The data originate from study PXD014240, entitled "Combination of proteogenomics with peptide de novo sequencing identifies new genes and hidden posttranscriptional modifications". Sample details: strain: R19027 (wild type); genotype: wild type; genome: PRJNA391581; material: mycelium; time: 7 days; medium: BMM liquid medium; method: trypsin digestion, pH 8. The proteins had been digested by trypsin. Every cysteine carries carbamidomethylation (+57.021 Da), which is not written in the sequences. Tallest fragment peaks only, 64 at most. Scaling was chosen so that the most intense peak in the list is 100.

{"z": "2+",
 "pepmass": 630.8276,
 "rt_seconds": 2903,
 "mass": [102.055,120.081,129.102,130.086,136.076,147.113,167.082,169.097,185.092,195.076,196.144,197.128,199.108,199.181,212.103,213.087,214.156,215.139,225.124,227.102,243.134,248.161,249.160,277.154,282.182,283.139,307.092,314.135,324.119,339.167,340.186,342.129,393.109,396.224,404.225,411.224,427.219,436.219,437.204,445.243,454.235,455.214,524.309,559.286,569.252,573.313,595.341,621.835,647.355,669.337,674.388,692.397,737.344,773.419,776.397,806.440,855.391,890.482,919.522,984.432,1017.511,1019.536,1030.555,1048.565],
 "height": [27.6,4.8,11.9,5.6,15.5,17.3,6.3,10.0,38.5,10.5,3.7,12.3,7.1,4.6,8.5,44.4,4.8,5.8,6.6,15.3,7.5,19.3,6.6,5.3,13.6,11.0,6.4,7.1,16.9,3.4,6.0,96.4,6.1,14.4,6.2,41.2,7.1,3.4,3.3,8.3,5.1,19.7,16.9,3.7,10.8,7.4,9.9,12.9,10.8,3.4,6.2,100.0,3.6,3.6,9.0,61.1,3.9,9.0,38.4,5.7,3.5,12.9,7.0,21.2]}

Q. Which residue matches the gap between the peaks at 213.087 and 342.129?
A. With a residue mass of 129.043, glutamate (E) matches the gap of 129.042.

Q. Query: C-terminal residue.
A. K, that is, lysine.

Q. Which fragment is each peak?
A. E immonium at 102.055; y1-H2O at 129.102; y1-NH3 at 130.086; Y immonium at 136.076; y1 at 147.113; int(PA) at 169.097; a2 at 185.092; b2-H2O at 195.076; int(PE-CO) at 199.108; int(NP) at 212.103; b2 at 213.087; int(EL-CO) at 215.139; int(EL-H2O) at 225.124; int(PE) at 227.102; int(EL) at 243.134; y2 at 248.161; int(IY-CO) at 249.160; int(IY) at 277.154; int(PAI) at 282.182; int(NPA) at 283.139; a3 at 314.135; b3-H2O at 324.119; int(PEL) at 340.186; b3 at 342.129; int(LNPA) at 396.224; y3 at 411.224; a4 at 427.219; b4-H2O at 437.204; int(PAIY) at 445.243; b4 at 455.214; y4 at 524.309; b5 at 569.252; y10 2+ at 573.313; y5 at 595.341; y6-H2O at 674.388; y6 at 692.397; b7 at 737.344; y7 at 806.440; y8 at 919.522; y9-H2O at 1030.555; y9 at 1048.565

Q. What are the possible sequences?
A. DPELNPAIYTK, probability 0.99

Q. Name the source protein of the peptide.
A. Dipeptidyl-peptidase V (SMACR_04565, A0A8S9A5Q7), residues 268 to 278.